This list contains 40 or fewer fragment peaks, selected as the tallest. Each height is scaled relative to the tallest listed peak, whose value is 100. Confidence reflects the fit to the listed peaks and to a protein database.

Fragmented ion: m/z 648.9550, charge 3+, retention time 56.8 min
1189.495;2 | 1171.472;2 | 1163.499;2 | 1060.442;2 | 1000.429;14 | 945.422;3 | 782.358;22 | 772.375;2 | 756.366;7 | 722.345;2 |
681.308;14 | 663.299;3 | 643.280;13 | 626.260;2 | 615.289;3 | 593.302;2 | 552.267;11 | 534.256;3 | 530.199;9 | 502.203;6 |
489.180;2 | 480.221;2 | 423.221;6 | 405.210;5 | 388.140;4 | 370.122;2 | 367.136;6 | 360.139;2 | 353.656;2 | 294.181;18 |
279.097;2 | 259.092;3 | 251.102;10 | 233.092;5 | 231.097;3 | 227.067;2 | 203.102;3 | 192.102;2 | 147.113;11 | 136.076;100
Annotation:
ion	m/z
immonium Y	136.076
y1	147.113
int(TE-CO)	203.102
int(TE)	231.097
a2	251.102
int(EE)	259.092
b2	279.097
y2	294.181
int(TEE)	360.139
int(DNH)	367.136
y3-H2O	405.210
y3	423.221
int(DNHL)	480.221
int(TEEE)	489.180
a4	502.203
b4	530.199
y4-H2O	534.256
y4	552.267
a5	615.289
b5-NH3	626.260
b5	643.280
y5-H2O	663.299
y5	681.308
b6	756.366
y6	782.358
y7	945.422
b8	1000.429
y8	1060.442
b9	1163.499
y9-H2O	1171.472
y9	1189.495
Candidate: YDNHLLEDYTEEEFK
Confidence: secure
Theoretical neutral mass: 1943.8425 Da
Precursor mass error: +0.3 ppm
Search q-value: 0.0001
Protein: Ribonucleoside-diphosphate reductase 1 subunit alpha (nrdA, P00452)
Location: 115-129
Precursor neutral mass: 1943.843 Da

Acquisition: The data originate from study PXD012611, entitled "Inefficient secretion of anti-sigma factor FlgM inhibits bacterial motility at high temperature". Biological source: Escherichia coli. Sample conditions: run type: fraction series; material: cells; pool: peptides of all growth temperatures (37°C and 42°C); extract: high pH reversed-phase peptide fraction. Proteins were proteolysed with trypsin. The peptides were measured on Q Exactive.